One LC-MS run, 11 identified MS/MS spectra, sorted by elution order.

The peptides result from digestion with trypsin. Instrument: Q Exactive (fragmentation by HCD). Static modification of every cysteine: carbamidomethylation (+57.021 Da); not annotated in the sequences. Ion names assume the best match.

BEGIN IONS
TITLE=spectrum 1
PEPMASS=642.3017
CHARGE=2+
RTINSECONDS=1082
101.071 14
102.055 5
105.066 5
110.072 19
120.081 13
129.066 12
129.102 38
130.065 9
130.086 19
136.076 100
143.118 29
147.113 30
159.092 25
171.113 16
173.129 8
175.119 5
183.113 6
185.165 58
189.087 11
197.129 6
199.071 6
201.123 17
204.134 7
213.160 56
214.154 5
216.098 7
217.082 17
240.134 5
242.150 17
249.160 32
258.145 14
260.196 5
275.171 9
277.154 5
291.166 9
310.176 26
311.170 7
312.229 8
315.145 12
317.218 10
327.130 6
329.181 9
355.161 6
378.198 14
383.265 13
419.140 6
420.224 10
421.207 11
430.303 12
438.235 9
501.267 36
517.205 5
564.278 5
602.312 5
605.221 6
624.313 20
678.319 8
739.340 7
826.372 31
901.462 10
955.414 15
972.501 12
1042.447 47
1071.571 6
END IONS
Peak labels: 147.11 y1 +K; 310.18 y2 +Y; 438.24 y3 +Q; 624.31 y4 +W; 739.34 y5 +D; 826.37 y6 +S; 955.41 y7 +E; 1042.45 y8 +S; 129.07 b2 +AG; 242.15 b3 +I; 329.18 b4 +S; 129.10 y1-H2O; 130.09 y1-NH3; 420.22 y3-H2O; 421.21 y3-NH3; 311.17 b4-H2O; 101.07 a2; 214.15 a3; 240.13 int(GIS-H2O); 258.15 int(GIS); 419.14 int(SESD); 517.21 int(SDWQ); 102.06 immonium E; 136.08 immonium Y; 159.09 immonium W
Putative peptide: AGISESDWQYK (confident, 99%)

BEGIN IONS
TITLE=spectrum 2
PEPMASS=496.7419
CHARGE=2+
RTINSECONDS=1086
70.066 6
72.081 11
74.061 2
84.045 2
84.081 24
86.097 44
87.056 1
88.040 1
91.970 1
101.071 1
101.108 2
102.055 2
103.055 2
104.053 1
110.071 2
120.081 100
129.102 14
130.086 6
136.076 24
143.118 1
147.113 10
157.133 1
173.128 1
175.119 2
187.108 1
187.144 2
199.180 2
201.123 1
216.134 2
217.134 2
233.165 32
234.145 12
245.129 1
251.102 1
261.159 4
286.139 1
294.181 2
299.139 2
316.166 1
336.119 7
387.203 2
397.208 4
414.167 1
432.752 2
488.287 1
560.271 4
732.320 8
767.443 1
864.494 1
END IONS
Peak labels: 147.11 y1 +K; 234.15 y2 +S; 397.21 y3 +Y; 560.27 y4 +Y; 732.32 y6 +GD; 261.16 b2 +FL; 129.10 y1-H2O; 130.09 y1-NH3; 216.13 y2-H2O; 233.17 a2; 251.10 int(YS); 286.14 int(LGD); 336.12 int(GDY); 414.17 int(YYS); 84.08 immonium K-NH3; 86.10 immonium L/I; 88.04 immonium D; 101.11 immonium K; 120.08 immonium F; 136.08 immonium Y
Putative peptide: FLGDYYSK (confident, 99%)

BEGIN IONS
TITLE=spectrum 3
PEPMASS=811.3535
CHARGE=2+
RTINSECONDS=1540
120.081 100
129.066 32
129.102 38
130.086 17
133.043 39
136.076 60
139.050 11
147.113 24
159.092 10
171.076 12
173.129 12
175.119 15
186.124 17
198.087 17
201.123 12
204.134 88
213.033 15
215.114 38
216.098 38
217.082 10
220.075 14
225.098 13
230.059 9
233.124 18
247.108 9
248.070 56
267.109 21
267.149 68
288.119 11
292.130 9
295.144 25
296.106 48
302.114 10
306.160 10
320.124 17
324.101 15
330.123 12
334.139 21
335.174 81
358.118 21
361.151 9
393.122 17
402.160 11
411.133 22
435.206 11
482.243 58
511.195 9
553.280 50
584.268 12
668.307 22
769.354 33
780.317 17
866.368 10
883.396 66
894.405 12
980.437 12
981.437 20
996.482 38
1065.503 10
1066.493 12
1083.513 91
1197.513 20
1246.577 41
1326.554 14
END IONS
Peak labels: 147.11 y1 +K; 204.13 y2 +G; 335.17 y3 +M; 482.24 y4 +F; 553.28 y5 +A; 668.31 y6 +D; 769.35 y7 +T; 883.40 y8 +N; 996.48 y9 +L; 1083.51 y10 +S; 1246.58 y11 +Y; 129.07 b2 +GA; 216.10 b3 +S; 129.10 y1-H2O; 130.09 y1-NH3; 186.12 y2-H2O; 866.37 y8-NH3; 1065.50 y10-H2O; 1066.49 y10-NH3; 198.09 b3-H2O; 358.12 b4-H2O; 173.13 int(SL-CO); 201.12 int(SL); 217.08 int(TD); 220.08 int(SC-CO); 230.06 int(SC-H2O); 248.07 int(SC); 288.12 int(TDA); 296.11 int(CY-CO); 324.10 int(CY); 334.14 int(DAF); 393.12 int(SCY-H2O); 402.16 int(NTDA); 411.13 int(SCY); 120.08 immonium F; 133.04 immonium C(cam); 136.08 immonium Y
Putative peptide: GASCYSLNTDAFMGK (confident, 99%)

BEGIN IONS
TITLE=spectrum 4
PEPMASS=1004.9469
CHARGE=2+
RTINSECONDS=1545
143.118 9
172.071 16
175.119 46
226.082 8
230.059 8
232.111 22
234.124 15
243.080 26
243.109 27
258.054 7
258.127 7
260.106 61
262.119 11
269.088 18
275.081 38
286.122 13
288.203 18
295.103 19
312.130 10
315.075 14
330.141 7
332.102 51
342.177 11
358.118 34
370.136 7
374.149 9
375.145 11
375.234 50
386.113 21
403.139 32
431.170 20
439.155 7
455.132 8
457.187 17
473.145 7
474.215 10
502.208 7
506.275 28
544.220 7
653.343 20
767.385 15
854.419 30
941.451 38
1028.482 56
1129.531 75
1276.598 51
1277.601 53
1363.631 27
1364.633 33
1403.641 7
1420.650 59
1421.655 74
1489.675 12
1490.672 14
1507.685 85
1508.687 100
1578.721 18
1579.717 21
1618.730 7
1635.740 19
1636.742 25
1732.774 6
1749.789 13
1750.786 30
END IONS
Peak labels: 175.12 y1 +R; 288.20 y2 +I; 375.23 y3 +S; 506.28 y4 +M; 653.34 y5 +F; 767.39 y6 +N; 854.42 y7 +S; 941.45 y8 +S; 1028.48 y9 +S; 1129.53 y10 +T; 1276.60 y11 +F; 1363.63 y12 +S; 1420.65 y13 +G; 1507.69 y14 +S; 1578.72 y15 +A; 1635.74 y16 +G; 1749.79 y17 +N; 260.11 b2 +VC; 374.15 b3 +N; 431.17 b4 +G; 502.21 b5 +A; 1489.68 y14-H2O; 232.11 a2; 474.22 a5; 172.07 int(NG); 234.12 int(NF-CO); 243.11 int(NGA); 262.12 int(NF); 275.08 int(CN); 330.14 int(NGAS); 332.10 int(CNG); 403.14 int(CNGA); 1277.60 y11 iso1; 1364.63 y12 iso1; 1421.66 y13 iso1; 1490.67 y14-H2O iso1; 1508.69 y14 iso1; 1579.72 y15 iso1; 1636.74 y16 iso1
Putative peptide: VCNGASGSFTSSSNFMSIR (confident, 99%)

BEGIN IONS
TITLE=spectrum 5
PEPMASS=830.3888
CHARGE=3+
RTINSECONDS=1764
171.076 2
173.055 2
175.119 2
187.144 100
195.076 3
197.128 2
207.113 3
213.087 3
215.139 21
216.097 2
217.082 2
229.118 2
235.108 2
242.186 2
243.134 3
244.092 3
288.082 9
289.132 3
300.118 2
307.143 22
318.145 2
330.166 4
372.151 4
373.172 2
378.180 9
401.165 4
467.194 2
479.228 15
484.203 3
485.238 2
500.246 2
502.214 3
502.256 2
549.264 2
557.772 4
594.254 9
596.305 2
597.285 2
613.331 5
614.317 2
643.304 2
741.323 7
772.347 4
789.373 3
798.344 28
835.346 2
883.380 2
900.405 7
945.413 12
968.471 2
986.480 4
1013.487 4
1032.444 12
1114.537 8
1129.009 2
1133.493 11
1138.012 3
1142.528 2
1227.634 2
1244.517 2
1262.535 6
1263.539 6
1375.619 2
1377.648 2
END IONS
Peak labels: 307.14 y2 +CK; 378.18 y3 +A; 479.23 y4 +T; 594.25 y5 +D; 741.32 y6 +F; 798.34 y7 +G; 945.41 y8 +F; 1032.44 y9 +S; 1133.49 y10 +T; 1262.54 y11 +E; 1375.62 y12 +I; 1138.01 y20^2; 215.14 b2 +TI; 330.17 b3 +D; 502.21 b5 +GD; 986.48 b9; 1114.54 b10 +Q; 557.77 b10^2; 614.32 b11^2 +I; 289.13 y2-H2O; 1244.52 y11-H2O; 1129.01 y20-H2O^2; 197.13 b2-H2O; 484.20 b5-H2O; 597.29 b6-H2O; 968.47 b9-H2O; 549.26 b10-NH3^2; 187.14 a2; 173.06 int(DG); 207.11 int(SF-CO); 216.10 int(NE-CO); 217.08 int(DT); 229.12 int(ID); 235.11 int(SF); 242.19 int(LK); 243.13 int(IE); 244.09 int(NE); 288.08 int(DGD); 372.15 int(NEQ); 401.17 int(IDGD); 467.19 int(FGFD); 485.24 int(NEQI); 500.25 int(KNEQ); 1263.54 y11 iso1
Putative peptide: TIDGDLKNEQIETSFGFDTACK (confident, 99%)

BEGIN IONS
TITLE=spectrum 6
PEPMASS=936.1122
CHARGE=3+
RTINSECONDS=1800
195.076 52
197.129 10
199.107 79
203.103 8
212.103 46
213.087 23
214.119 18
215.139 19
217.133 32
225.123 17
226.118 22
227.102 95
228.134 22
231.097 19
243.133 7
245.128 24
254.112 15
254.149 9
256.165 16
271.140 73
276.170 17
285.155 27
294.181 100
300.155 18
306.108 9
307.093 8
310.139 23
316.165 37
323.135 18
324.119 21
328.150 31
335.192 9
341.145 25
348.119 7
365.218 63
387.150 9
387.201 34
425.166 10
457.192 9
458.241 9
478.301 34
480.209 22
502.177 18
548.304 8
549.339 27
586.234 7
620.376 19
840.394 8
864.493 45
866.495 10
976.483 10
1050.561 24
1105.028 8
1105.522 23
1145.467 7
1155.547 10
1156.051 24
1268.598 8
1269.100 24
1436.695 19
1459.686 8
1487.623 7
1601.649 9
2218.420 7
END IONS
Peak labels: 294.18 y2 +FK; 365.22 y3 +A; 478.30 y4 +L; 549.34 y5 +A; 620.38 y6 +A; 864.49 y8 +PF; 1050.56 y10 +DA; 1436.70 y14; 1105.03 y20^2; 1155.55 y21^2 +T; 1268.60 y23^2 +PE; 271.14 b3 +GVN; 276.17 y2-H2O; 254.11 b3-NH3; 480.21 b5-NH3; 256.17 int(AAL); 310.14 int(PET-H2O); 316.17 int(APF); 323.14 int(NPE-H2O); 328.15 int(PET); 341.15 int(NPE); 387.15 int(EEQ); 387.20 int(ETR); 457.19 int(PETE); 502.18 int(PSSDD); 586.23 int(PETEE); 1156.05 y21^2 iso1
Putative peptide: GVNPETEEQETRPSSDDAPFAALAFK (probable, 90%)

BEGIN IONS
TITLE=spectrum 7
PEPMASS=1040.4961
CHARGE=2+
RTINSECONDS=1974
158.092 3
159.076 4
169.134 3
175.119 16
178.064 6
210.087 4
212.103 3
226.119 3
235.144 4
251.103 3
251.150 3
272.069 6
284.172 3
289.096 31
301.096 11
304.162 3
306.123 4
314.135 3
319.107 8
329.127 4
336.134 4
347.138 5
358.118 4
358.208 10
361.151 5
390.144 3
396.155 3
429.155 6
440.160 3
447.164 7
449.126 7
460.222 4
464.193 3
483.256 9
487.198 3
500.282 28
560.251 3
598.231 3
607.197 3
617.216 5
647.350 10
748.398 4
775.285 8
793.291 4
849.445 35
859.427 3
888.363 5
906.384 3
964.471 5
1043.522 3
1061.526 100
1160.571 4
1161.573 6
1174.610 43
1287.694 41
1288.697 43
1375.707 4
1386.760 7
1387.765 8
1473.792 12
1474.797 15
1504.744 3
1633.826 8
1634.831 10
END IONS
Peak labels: 175.12 y1 +R; 304.16 y2 +E; 500.28 y4 +PV; 647.35 y5 +F; 748.40 y6 +T; 849.45 y7 +T; 964.47 y8 +D; 1061.53 y9 +P; 1174.61 y10 +L; 1287.69 y11 +I; 1386.76 y12 +V; 1473.79 y13 +S; 1633.83 y14 +C; 159.08 b2 +GT; 319.11 b3 +C; 447.16 b4 +Q; 607.20 b5 +C; 793.29 b7 +SV; 906.38 b8 +I; 158.09 y1-NH3; 483.26 y4-NH3; 1043.52 y9-H2O; 301.10 b3-H2O; 429.16 b4-H2O; 775.29 b7-H2O; 888.36 b8-H2O; 289.10 int(CQ); 314.14 int(PDT); 329.13 int(CSV-H2O); 347.14 int(CSV); 390.14 int(TCQ); 449.13 int(CQC); 460.22 int(CSVI); 1288.70 y11 iso1; 1387.77 y12 iso1; 1474.80 y13 iso1; 1634.83 y14 iso1
Putative peptide: GTCQCSVILPDTTFPVER (confident, 99%)

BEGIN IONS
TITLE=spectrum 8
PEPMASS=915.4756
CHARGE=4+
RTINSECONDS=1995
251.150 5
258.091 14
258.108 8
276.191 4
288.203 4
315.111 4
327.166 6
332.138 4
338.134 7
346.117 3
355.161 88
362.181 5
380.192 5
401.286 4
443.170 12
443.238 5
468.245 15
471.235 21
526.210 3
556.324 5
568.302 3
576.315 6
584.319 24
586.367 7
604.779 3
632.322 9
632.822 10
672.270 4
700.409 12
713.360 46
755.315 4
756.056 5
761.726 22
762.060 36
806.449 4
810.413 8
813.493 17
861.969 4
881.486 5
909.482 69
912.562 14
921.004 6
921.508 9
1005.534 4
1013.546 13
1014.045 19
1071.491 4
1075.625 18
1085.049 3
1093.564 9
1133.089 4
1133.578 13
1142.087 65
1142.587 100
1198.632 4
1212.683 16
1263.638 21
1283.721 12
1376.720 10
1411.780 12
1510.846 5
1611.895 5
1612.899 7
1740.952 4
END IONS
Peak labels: 288.20 y2 +LR; 401.29 y3 +I; 586.37 y5 +GQ; 700.41 y6 +N; 813.49 y7 +L; 912.56 y8 +V; 1075.63 y9 +Y; 1212.68 y10 +H; 1283.72 y11 +A; 1411.78 y12 +Q; 1510.85 y13 +V; 1611.90 y14 +T; 806.45 y14^2; 921.00 y16^2 +TQ; 1013.55 y18^2 +GQ; 1093.56 y19^2 +C; 1142.09 y20^2 +P; 761.73 y20^3; 1198.63 y21^2 +L; 471.24 b4; 584.32 b5 +L; 713.36 b6 +E; 810.41 b7 +P; 909.48 b8 +V; 1263.64 b11 +PQE; 632.32 b11^2; 1376.72 b12 +L; 861.97 y15-NH3^2; 1085.05 y19-NH3^2; 1133.09 y20-H2O^2; 1133.58 y20-NH3^2; 443.24 a4; 556.32 a5; 881.49 a8; 251.15 int(HL); 258.09 int(PC); 258.11 int(QE); 315.11 int(PCG); 346.12 int(CGQ); 355.16 int(PQE); 362.18 int(HLE-H2O); 380.19 int(HLE); 443.17 int(PCGQ); 468.25 int(PQEL); 632.82 b11^2 iso1; 762.06 y20^3 iso1; 921.51 y16^2 iso1; 1014.05 y18^2 iso1; 1142.59 y20^2 iso1; 1612.90 y14 iso1
Putative peptide: SFVHLEPVPQELPCGQTQTVQAHYVLNGQILR (confident, 99%)

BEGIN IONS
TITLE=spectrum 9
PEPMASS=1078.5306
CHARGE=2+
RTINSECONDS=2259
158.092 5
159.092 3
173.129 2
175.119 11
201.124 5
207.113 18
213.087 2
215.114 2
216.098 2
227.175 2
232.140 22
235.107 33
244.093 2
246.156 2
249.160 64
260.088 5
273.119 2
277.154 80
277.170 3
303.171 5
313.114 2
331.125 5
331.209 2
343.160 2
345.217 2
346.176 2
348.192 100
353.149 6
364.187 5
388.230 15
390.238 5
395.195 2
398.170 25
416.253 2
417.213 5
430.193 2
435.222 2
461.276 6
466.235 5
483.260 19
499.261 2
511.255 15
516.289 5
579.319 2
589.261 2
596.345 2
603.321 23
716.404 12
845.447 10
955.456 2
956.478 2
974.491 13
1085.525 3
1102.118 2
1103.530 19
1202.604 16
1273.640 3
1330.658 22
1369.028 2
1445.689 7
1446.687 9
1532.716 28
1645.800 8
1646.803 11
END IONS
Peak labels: 175.12 y1 +R; 232.14 y2 +G; 331.21 y3 +V; 388.23 y4 +G; 516.29 y5 +Q; 603.32 y6 +S; 716.40 y7 +I; 845.45 y8 +E; 974.49 y9 +E; 1103.53 y10 +E; 1202.60 y11 +V; 1273.64 y12 +A; 1330.66 y13 +G; 1445.69 y14 +D; 1532.72 y15 +S; 1645.80 y16 +I; 277.15 b2 +IY; 348.19 b3 +A; 511.26 b4 +Y; 158.09 y1-NH3; 215.11 y2-NH3; 499.26 y5-NH3; 956.48 y9-H2O; 1085.53 y10-H2O; 249.16 a2; 483.26 a4; 173.13 int(IS-CO); 201.12 int(IS); 207.11 int(YA-CO); 216.10 int(SQ); 235.11 int(YA); 244.09 int(DGA); 260.09 int(SDG); 273.12 int(SQG); 331.13 int(SDGA); 343.16 int(DGAV); 346.18 int(YIS-H2O); 364.19 int(YIS); 398.17 int(YAY); 435.22 int(AYIS); 1446.69 y14 iso1; 1646.80 y16 iso1
Putative peptide: IYAYISDGAVEEEISQGVGR (confident, 99%)

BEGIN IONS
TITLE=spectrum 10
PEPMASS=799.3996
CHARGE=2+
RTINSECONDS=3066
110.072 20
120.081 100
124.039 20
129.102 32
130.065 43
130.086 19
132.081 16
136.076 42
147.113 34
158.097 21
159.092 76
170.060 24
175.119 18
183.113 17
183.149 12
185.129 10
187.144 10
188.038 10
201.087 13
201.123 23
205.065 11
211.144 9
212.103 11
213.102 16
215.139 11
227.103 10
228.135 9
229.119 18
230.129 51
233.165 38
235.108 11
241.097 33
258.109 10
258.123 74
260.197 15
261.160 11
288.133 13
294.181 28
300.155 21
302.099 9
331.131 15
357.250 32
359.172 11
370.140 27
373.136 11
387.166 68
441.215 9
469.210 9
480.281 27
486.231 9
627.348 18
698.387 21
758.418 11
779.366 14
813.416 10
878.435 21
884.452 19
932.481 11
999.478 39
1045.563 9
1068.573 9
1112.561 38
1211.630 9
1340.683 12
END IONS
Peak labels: 147.11 y1 +K; 294.18 y2 +F; 480.28 y4 +SV; 627.35 y5 +F; 698.39 y6 +A; 813.42 y7 +D; 884.45 y8 +A; 999.48 y9 +D; 1112.56 y10 +L; 1211.63 y11 +V; 1340.68 y12 +E; 258.12 b2 +WA; 387.17 b3 +E; 486.23 b4 +V; 129.10 y1-H2O; 130.09 y1-NH3; 230.13 a2; 359.17 a3; 201.09 int(AE); 201.12 int(EV-CO); 229.12 int(EV); 235.11 int(FS); 258.11 int(ADA); 300.16 int(AEV); 302.10 int(DAD); 373.14 int(DADA); 120.08 immonium F; 159.09 immonium W
Putative peptide: WAEVLDADAFSVFK (confident, 99%)

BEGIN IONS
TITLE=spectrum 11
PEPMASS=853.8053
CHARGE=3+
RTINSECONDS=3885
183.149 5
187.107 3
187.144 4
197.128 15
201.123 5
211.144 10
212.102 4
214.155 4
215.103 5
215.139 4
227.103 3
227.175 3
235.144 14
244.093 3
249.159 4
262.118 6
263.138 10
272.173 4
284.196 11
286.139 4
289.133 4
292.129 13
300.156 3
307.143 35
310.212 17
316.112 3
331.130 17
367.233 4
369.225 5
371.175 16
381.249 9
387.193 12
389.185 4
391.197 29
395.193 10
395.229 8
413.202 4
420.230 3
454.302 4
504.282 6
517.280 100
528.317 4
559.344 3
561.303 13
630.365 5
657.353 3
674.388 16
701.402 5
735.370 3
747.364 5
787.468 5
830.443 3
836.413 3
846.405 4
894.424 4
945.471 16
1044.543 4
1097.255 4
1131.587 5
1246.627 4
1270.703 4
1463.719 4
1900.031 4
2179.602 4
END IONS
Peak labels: 307.14 y2 +CK; 420.23 y3 +L; 517.28 y4 +P; 630.37 y5 +L; 701.40 y6 +A; 830.44 y7 +E; 945.47 y8 +D; 1044.54 y9 +V; 1463.72 y13; 263.14 b2 +VY; 391.20 b3 +Q; 504.28 b4 +I; 561.30 b5 +G; 674.39 b6 +I; 787.47 b7 +I; 289.13 y2-H2O; 235.14 a2; 183.15 int(IP-CO); 187.11 int(SV); 197.13 int(PV); 211.14 int(IP); 215.10 int(VD); 227.18 int(II); 262.12 int(FN); 284.20 int(IGI); 292.13 int(YQ); 310.21 int(IPV); 316.11 int(DEA); 371.18 int(PLC); 381.25 int(GIIP); 528.32 int(PVIAF)
Putative peptide: VYQIGIIPVIAFNSVDEALPLCK (confident, 99%)